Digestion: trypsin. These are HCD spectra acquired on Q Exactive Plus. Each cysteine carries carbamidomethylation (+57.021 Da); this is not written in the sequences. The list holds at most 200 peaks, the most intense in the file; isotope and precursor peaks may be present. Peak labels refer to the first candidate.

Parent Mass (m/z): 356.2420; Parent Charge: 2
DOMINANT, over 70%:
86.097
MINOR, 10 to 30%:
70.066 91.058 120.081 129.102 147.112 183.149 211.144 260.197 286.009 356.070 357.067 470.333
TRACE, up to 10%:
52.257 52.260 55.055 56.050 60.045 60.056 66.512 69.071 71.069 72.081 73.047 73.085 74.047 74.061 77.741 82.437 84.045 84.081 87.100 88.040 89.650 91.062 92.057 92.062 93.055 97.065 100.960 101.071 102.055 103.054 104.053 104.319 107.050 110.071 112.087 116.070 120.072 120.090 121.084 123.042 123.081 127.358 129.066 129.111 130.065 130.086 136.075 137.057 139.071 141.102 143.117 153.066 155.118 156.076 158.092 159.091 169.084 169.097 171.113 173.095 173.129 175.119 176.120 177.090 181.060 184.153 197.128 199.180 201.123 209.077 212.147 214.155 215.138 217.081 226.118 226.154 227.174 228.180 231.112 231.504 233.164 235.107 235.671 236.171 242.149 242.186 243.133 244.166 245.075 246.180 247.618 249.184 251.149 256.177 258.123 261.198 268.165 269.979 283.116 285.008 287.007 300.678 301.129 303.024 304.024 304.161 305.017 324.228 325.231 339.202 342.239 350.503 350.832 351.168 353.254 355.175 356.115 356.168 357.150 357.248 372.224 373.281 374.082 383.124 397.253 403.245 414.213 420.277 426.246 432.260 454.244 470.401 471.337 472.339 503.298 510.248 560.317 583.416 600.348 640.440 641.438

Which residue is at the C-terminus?
Lysine, K.

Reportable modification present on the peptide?
Nope.

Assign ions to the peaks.
147.112 -> y1 +K, 260.197 -> y2 +I, 373.281 -> y3 +I, 470.333 -> y4 +P, 235.671 -> y4^2, 583.416 -> y5 +I, 640.440 -> y6 +G, 129.066 -> b2 +AG, 242.149 -> b3 +I, 339.202 -> b4 +P, 129.102 -> y1-H2O, 130.086 -> y1-NH3, 242.186 -> y2-H2O, 101.071 -> a2, 214.155 -> a3, 143.117 -> internal GI-CO, 171.113 -> internal GI, 183.149 -> internal IP-CO, 199.180 -> internal II-CO, 211.144 -> internal IP, 227.174 -> internal II, 268.165 -> internal GIP, 324.228 -> internal IPI, 70.066 -> imm. P, 84.081 -> imm. K-NH3, 86.097 -> imm. L/I, 71.069 -> imm. P+i, 87.100 -> imm. L/I+i, 184.153 -> internal IP-CO+i, 212.147 -> internal IP+i, 236.171 -> y4^2+i, 261.198 -> y2+i, 325.231 -> internal IPI+i, 471.337 -> y4+i, 472.339 -> y4+2i, 641.438 -> y6+i

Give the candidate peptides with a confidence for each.
#1 AGIPIIK, 99%

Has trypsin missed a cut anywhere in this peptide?
Count: 0.

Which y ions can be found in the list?
y1, y2, y3, y4, y5 and y6.

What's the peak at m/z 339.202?
The ion observed at m/z 339.202 is b4. It represents the first 4 residues (AGIP), charge 1+.